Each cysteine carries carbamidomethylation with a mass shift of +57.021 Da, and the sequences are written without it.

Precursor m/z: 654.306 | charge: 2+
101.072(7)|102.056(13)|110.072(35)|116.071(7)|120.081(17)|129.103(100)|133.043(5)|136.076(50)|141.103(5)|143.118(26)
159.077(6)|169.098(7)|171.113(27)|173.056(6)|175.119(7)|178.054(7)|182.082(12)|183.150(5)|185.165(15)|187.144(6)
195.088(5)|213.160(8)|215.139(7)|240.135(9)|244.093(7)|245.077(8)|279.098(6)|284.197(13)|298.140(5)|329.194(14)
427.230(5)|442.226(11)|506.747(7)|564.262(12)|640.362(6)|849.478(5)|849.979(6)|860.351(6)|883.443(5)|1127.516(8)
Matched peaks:
imm Y 136.076
imm H 110.072
imm F 120.081
imm E 102.056
y1 182.082
b9²⁺ 442.226
GAD internal 244.093
b2-NH3 169.098
b10²⁺ 506.747
b6 640.362
y2-NH3 279.098
b9 883.443
Assignment: KGFGLHGADENY (good)
Formula: C58H82N16O19 | Backbone bonds with an ion: 4 of 11 | Observed mass: 1306.597 Da | Residues whose order the peaks leave open: K1-H6, G7-D9

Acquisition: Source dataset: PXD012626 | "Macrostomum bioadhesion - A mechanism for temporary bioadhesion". The biological source of the sample is Macrostomum lignano. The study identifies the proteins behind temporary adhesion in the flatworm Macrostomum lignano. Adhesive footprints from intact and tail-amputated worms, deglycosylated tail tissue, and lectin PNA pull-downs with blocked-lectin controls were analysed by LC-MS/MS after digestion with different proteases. Enzymatic digestion was performed using Lys-N. Measured on Q Exactive (HCD).